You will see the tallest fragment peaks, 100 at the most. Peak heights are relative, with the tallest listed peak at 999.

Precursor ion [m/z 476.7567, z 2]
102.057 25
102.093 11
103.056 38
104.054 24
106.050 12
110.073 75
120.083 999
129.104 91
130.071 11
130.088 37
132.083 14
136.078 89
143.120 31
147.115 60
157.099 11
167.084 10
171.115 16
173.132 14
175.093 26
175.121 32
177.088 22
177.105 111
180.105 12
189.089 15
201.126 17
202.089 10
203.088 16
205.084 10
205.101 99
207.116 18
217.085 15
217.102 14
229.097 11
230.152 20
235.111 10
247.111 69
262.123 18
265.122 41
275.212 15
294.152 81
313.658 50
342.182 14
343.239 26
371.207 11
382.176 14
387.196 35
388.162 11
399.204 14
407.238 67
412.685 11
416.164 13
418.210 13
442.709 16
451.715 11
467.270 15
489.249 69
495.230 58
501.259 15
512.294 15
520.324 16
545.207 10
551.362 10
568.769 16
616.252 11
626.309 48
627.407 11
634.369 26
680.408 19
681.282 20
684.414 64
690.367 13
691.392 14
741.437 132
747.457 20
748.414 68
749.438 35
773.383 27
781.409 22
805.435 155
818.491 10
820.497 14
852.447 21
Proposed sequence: FGGGNILM(+15.99)K (confidence 0.99)
Mods: oxidation on M8
Formula: C42H69N11O12S
Theoretical neutral mass: 951.4848 Da
Error: +14.7 ppm
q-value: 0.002
Order taken from the database: none
Annotation: {"imm(F)": 120.083, "y8": 805.435, "y8-CH4SO": 741.437, "a2": 177.105, "b2": 205.101, "y1-H2O": 129.104, "y2": 294.152, "y7": 748.414, "y3": 407.238, "y7-CH4SO": 684.414, "y1": 147.115, "y1-NH3": 130.088, "y5": 634.369, "y3-CH4SO": 343.239, "imm(M)": 104.054, "y2-CH4SO": 230.152, "b3": 262.123, "y4": 520.324, "y6": 691.392, "int. GGNI": 342.182, "b5-NH3": 416.164, "int. GGN": 229.097}

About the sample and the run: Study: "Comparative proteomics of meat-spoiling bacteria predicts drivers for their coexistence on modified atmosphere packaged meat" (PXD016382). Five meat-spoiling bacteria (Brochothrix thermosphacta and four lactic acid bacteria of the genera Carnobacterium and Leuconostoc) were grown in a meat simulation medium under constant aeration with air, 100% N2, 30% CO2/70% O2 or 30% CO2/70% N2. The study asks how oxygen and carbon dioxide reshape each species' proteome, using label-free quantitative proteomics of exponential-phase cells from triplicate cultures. The sample: material: bacterial cells; medium: meat simulation medium; time: exponential growth phase. The peptides come from proteins digested with trypsin. Setup: Q Exactive HF-X, HCD.